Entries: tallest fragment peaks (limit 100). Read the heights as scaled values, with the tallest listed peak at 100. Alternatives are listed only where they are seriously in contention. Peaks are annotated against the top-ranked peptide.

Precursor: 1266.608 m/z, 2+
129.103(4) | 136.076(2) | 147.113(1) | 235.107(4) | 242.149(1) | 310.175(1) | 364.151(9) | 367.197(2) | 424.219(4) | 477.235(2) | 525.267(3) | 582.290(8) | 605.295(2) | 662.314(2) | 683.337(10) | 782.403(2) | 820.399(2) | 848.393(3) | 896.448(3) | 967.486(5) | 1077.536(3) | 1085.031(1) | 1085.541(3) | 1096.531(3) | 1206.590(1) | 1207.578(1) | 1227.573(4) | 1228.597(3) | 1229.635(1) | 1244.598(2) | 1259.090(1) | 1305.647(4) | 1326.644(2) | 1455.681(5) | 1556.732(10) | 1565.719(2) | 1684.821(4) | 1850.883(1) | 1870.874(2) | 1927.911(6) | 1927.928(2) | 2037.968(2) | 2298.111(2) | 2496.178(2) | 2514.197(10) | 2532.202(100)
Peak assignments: 129.103 is y1-18; 136.076 is imm(Y); 147.113 is y1; 235.107 is b2; 242.149 is int LQ; 310.175 is y2; 364.151 is b3; 367.197 is y3; 424.219 is y4; 477.235 is b4; 525.267 is y5; 582.290 is y6; 605.295 is b5; 662.314 is b6; 683.337 is y7; 782.403 is y8; 820.399 is a7; 848.393 is b7; 896.448 is y9; 967.486 is y10; 1077.536 is b9; 1085.031 is y20^2+; 1085.541 is y20^2+ 13C; 1096.531 is y11; 1206.590 is b10; 1227.573 is y12; 1305.647 is b11; 1326.644 is y13; 1455.681 is y14; 1556.732 is y15; 1565.719 is b13; 1684.821 is y16; 1927.928 is y18; 2037.968 is y19-18; 2298.111 is y21; 2532.202 is prec
Sequences that fit:
* YAELQGWKTEVMEANVTGTGGYK (confidence 99%)
Molecular formula: C112H170N28O37S
Theoretical neutral mass: 2531.2002 Da
Intensity explained: 88%
Bond coverage: 21 of 22
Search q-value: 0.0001
Protein match: Peptide chain release factor 1 (prfA, P45872)
Protein positions: 137-159
Organism: Bacillus subtilis
Observed mass: 2531.201 Da
Order taken from the database: Y1-A2

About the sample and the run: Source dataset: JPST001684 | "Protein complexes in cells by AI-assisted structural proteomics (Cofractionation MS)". The material is from Bacillus subtilis subsp. subtilis str. 168. Conditions of this sample: strain: 168. Proteolysis was carried out with trypsin. Note that the instrument was Q Exactive.